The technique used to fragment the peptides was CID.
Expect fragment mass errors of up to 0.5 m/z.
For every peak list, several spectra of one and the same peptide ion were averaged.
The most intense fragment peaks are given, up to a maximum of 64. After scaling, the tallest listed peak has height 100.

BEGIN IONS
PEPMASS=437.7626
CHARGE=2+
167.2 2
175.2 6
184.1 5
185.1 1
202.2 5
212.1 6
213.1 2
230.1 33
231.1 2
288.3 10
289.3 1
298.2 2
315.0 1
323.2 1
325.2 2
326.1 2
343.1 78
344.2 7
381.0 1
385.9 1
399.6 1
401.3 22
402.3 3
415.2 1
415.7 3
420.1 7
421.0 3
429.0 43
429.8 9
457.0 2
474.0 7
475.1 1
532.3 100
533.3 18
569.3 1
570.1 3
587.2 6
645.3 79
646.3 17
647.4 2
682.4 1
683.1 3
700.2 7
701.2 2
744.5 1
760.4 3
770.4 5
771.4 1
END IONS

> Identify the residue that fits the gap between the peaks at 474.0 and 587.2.
Observed difference: 113.2. Matching residue: leucine or isoleucine (L/I). Residue mass: 113.1.

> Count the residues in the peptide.
It has 7 residues.

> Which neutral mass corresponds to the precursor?
873.511 Da, i.e. (m/z − 1.00728) × 2.

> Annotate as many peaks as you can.
y1 +R at 175.2 | y2 +L at 288.3 | y3 +L at 401.3 | y4 +M at 532.3 | y5 +L at 645.3 | b2 +QT at 230.1 | b3 +L at 343.1 | b4 +M at 474.0 | b5 +L at 587.2 | b6 +L at 700.2 | b2-H2O at 212.1 | b3-NH3 at 326.1 | b5-NH3 at 570.1 | a2 at 202.2 | prec-H2O 2+ at 429.0 | y3 isotope at 402.3 | b4 isotope at 475.1 | y4 isotope at 533.3 | y5 isotope at 646.3 | b6 isotope at 701.2

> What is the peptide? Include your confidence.
QTLMLLR
ID confidence: very strong, 99%

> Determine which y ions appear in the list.
y1, y2, y3, y4 and y5.

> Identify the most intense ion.
m/z 532.3 is labelled y4, which refers to the last 4 residues (MLLR), charge 1+.